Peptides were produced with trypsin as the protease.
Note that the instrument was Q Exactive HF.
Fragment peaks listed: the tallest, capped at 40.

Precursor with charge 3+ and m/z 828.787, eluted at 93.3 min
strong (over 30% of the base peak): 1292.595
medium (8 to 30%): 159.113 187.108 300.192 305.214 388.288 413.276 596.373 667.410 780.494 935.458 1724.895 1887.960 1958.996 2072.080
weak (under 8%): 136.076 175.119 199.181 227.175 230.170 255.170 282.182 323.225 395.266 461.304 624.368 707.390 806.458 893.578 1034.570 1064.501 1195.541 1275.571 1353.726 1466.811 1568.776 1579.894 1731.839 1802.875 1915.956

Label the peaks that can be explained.
175.119,y1 +R
935.458,y8
1064.501,y9 +E
1195.541,y10 +M
1292.595,y11 +P
1724.895,y12 +K[TMTpro]
1887.960,y13 +Y
1958.996,y14 +A
2072.080,y15 +L
187.108,b2 +SV
300.192,b3 +L
413.276,b4 +L
1275.571,y11-NH3
282.182,b3-H2O
395.266,b4-H2O
159.113,a2
199.181,int. LL-CO
227.175,int. LL
596.373,int. YK[TMTpro]
667.410,int. AYK[TMTpro]
780.494,int. LAYK[TMTpro]
136.076,Y immonium
305.214,whole tag

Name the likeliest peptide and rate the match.
#1 SVLLLAYK[TMTpro]PMEGNFEEIAR (prob. 0.99)

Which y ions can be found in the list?
y1, y8, y9, y10, y11, y12, y13, y14 and y15.

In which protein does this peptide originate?
DNA damage-binding protein 1 (Ddb1, Q9ESW0), residues 929 to 947.

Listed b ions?
b2, b3 and b4.